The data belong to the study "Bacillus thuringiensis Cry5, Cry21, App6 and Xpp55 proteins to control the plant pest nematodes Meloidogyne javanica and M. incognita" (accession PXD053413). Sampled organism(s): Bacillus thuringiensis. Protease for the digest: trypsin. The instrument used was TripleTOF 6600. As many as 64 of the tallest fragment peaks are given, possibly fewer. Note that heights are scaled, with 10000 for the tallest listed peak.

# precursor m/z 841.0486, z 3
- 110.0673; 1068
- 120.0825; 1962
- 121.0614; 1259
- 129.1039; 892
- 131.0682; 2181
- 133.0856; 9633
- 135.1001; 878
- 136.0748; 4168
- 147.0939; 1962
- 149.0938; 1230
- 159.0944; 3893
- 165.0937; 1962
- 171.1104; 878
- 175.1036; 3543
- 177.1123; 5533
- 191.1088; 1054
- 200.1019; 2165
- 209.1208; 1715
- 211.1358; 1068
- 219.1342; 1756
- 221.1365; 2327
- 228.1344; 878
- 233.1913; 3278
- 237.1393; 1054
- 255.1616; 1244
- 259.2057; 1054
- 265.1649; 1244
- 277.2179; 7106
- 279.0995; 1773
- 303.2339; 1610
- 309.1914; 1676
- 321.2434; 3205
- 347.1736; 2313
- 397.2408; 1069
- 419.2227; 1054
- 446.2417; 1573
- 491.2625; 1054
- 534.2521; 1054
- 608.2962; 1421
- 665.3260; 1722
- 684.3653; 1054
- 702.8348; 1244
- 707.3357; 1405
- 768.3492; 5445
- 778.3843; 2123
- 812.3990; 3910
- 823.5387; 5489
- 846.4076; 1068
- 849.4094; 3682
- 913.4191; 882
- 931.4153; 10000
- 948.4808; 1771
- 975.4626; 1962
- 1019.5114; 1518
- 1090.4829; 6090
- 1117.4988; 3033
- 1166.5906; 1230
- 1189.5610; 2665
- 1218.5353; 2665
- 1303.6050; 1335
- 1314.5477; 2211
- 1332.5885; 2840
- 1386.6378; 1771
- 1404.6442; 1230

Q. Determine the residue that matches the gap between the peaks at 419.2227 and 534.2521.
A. The peaks are 115.0294 apart, matching aspartate (D) with residue mass 115.0269.

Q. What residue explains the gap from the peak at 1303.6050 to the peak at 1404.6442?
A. Peak-to-peak difference 101.0392; matches threonine (T), residue mass 101.0477.

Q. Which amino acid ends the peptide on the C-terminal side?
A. The residue is lysine (K).

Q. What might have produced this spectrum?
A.
* HVEIEGFYDVNTWYSFDGNTK | confident, 99%

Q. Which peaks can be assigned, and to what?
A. y(4) = 419.2227 | y(5) = 534.2521 | y(7) = 768.3492 | y(8) = 931.4153 | y(9) = 1117.4988 | y(10) = 1218.5353 | y(11) = 1332.5885 | b(2) = 237.1393 | b(5) = 608.2962 | b(6) = 665.3260 | b(7) = 812.3990 | b(8) = 975.4626 | b(9) = 1090.4829 | b(10) = 1189.5610 | b(11) = 1303.6050 | b(12) = 1404.6442 | b(12)++ = 702.8348 | y(1)-H2O = 129.1039 | y(8)-H2O = 913.4191 | y(12)-H2O++ = 707.3357 | b(2)-H2O++ = 110.0673 | b(12)-H2O = 1386.6378 | int YD = 279.0995 | imm F = 120.0825 | imm Y = 136.0748 | imm W = 159.0944

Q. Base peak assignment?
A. m/z 931.4153 = y(8); the last 8 residues (YSFDGNTK), charge 1+.

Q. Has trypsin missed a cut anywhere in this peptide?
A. Zero missed sites.

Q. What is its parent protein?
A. Spore coat protein E (BTT61001_04403, A0A1E8AGW3), residues 53 to 73 (other genes whose proteins hold it: 2).